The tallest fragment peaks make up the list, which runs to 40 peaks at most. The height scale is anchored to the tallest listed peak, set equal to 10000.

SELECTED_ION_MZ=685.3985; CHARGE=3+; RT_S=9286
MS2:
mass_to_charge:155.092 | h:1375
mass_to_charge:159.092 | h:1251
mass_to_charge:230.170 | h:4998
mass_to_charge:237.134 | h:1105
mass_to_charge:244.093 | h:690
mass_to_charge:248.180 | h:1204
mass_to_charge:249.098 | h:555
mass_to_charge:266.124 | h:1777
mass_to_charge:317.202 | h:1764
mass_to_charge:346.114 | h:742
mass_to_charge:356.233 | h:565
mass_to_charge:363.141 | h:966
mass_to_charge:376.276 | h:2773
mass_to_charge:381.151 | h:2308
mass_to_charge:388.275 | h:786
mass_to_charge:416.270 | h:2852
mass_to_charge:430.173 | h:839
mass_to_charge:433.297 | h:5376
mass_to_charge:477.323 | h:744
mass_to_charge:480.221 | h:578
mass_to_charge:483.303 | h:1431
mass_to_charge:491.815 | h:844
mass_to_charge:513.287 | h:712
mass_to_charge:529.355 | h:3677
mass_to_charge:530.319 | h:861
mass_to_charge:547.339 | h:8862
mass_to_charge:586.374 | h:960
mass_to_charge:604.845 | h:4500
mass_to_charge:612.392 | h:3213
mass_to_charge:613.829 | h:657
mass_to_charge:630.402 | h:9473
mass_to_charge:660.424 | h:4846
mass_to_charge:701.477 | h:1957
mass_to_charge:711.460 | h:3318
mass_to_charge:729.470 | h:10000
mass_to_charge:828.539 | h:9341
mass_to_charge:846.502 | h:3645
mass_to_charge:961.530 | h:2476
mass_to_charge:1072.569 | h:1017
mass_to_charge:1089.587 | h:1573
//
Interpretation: [+229.1629]-SVLTVVHQDWLNGK[+229.1629]
Match probability: 99%
Mods: a TMT 6/10/11-plex tag on the N-terminus and a TMT 6/10/11-plex tag on K14 | Molecular formula: C88[13C]8H154N22[15N]2O25 | Mass error: +0.5 ppm | Matched intensity: 92% | Cleavages seen: 13 of 13 | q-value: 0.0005 | Protein match: Immunoglobulin heavy constant gamma 2 (IGHG2, P01859) | Order not fixed by the main ion series: none
Fragment matches: b(5) = 729.47, b(4) = 630.40, b(6) = 828.54, y(3) = 547.34, y(2) = 433.30, cleaved tag = 230.17, y(4) = 660.42, b(9)++ = 604.85, b(3) = 529.36, y(5) = 846.50, b(5)-H2O = 711.46, b(4)-H2O = 612.39, b(2) = 416.27, y(1) = 376.28, y(6) = 961.53, int HQD = 381.15, a(5) = 701.48, int HQ = 266.12, b(1) = 317.20, y(7) = 1089.59, b(7)++ = 483.30, W immonium = 159.09, int VH = 237.13, y(7)-NH3 = 1072.57, y(3)-NH3 = 530.32, int QDW = 430.17, a(2) = 388.28, int QD = 244.09, y(8)++ = 613.83, int VHQD = 480.22

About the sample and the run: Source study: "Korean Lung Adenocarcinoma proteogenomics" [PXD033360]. Material from Homo sapiens was analysed. Digestion: trypsin. Spectra from Q Exactive, fragmentation method HCD.